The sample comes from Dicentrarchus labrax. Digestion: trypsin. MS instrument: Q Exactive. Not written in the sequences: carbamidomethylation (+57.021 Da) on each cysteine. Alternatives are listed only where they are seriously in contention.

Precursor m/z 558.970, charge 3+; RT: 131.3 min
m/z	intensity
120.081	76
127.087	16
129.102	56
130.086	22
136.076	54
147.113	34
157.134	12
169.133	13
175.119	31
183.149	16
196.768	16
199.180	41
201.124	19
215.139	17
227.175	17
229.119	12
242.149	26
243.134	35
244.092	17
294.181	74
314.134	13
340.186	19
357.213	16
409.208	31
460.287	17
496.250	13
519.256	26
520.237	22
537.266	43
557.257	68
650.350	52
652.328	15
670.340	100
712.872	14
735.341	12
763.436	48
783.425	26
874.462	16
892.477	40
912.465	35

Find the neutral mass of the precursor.
Neutral mass = 3 × (m/z − 1.00728) = 1673.888 Da.

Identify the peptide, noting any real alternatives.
{"KDSPELLELIQDFK": "firm, 99%"}

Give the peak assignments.
147.113 -> y1 | 294.181 -> y2 | 409.208 -> y3 | 537.266 -> y4 | 650.350 -> y5 | 763.436 -> y6 | 892.477 -> y7 | 557.257 -> b5 | 670.340 -> b6 | 783.425 -> b7 | 912.465 -> b8 | 129.102 -> y1-H2O | 130.086 -> y1-NH3 | 519.256 -> y4-H2O | 520.237 -> y4-NH3 | 874.462 -> y7-H2O | 314.134 -> b3-NH3 | 652.328 -> b6-H2O | 199.180 -> internal LL-CO | 215.139 -> internal EL-CO | 227.175 -> internal LL | 242.149 -> internal IQ | 243.134 -> internal EL | 244.092 -> internal QD | 340.186 -> internal PEL | 120.081 -> imm. F

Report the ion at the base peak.
Peak at m/z 670.340, assigned b6: the first 6 residues (KDSPEL), charge 1+.

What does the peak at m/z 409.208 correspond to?
The ion y3 gives the peak at m/z 409.208; it corresponds to the last 3 residues (DFK), charge 1+.

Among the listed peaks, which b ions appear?
b5, b6, b7 and b8.